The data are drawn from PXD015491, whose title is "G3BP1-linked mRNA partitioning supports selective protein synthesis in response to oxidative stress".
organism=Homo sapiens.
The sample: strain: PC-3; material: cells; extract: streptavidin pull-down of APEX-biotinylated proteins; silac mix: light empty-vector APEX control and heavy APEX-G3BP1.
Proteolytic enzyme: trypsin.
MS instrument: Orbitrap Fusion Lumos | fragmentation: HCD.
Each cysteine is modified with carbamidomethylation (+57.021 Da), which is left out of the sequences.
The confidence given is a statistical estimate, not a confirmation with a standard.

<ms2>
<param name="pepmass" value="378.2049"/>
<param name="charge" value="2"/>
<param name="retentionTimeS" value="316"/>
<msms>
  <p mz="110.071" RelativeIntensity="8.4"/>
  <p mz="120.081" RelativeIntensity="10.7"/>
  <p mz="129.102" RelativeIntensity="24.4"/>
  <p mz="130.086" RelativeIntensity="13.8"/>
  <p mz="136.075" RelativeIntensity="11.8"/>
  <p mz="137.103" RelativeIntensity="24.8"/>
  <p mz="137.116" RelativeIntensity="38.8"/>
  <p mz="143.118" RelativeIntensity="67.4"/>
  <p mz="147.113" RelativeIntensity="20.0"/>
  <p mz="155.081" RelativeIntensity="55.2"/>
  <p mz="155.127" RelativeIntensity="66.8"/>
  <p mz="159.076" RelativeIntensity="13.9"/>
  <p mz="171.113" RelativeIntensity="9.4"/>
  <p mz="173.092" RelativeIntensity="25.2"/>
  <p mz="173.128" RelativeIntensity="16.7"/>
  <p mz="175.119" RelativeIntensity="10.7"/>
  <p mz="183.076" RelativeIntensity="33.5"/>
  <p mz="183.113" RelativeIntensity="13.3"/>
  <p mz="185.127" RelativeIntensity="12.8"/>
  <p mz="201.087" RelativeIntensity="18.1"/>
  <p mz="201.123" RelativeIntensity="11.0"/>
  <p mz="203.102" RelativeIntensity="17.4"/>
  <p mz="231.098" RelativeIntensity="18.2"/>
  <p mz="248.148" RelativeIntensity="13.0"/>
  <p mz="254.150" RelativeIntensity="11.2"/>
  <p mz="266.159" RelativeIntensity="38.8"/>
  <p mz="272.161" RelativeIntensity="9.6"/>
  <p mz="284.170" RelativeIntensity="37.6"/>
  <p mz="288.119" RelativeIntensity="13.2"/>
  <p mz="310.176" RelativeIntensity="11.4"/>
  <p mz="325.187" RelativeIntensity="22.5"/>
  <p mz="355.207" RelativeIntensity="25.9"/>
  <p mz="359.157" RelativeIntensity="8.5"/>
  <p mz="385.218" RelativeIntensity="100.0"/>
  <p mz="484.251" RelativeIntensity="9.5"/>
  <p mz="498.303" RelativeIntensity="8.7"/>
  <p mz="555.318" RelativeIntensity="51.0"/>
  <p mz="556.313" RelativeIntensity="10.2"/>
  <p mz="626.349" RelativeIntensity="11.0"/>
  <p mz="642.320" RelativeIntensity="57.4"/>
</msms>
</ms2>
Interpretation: EAGITEK[+8.0142] - confident, 99%
Chemical formula: C25[13C]6H54N6[15N]2O13
Calculated mass: 754.3952 Da
Matched intensity: 45%
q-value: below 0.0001
Protein match: Triosephosphate isomerase (TPI1, P60174)
Location: 136-142
Species: Homo sapiens
Observed mass: 754.395 Da
Residues whose order the peaks leave open: E1-A2
What each peak is:
155.13 y1
284.17 y2
385.22 y3
498.30 y4
555.32 y5
201.09 b2
137.12 y1-H2O
266.16 y2-H2O
183.08 b2-H2O
173.09 a2
254.15 GIT-H2O internal
272.16 GIT internal